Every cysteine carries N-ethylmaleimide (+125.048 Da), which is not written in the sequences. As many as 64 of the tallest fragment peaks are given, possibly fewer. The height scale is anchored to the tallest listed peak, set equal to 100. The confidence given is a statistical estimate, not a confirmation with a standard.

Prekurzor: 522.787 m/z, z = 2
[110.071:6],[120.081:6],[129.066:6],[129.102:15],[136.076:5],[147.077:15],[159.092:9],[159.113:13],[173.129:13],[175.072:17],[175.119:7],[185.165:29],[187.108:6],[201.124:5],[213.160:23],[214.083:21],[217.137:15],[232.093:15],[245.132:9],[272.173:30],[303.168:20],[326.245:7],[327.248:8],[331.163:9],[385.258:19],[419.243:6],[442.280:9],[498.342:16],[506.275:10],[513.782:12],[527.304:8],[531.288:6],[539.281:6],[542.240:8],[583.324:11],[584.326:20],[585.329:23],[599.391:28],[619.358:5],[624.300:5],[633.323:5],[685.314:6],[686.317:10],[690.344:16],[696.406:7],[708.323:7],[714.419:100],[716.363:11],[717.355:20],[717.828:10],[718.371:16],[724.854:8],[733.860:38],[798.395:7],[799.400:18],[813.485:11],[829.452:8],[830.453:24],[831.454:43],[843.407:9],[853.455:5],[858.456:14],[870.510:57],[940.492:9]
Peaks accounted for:
- y1, 175.12
- y2, 272.17
- y3, 385.26
- y4, 498.34
- y5, 599.39
- y6, 714.42
- y7, 813.49
- y8, 870.51
- b2, 175.07
- b3, 232.09
- b4, 331.16
- y6-H2O, 696.41
- b3-H2O, 214.08
- a2, 147.08
- a4, 303.17
- precursor-H2O^2+, 513.78
First choice: SSGVDTLLPR (prob. 0.99)
Calculated monoisotopic mass: 1043.5611 Da
Explained intensity: 40%
Precursor neutral mass: 1043.559 Da
Stretches of unproven order: none

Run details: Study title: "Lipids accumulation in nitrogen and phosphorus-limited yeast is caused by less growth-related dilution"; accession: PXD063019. Species listed for the study: Yarrowia lipolytica and Rhodotorula toruloides. Sample conditions: strain: IFO0880; material: cells; method: label-free data-dependent acquisition, Orbitrap Fusion Lumos. Peptides were generated by digestion with trypsin. Precursors were fragmented using HCD.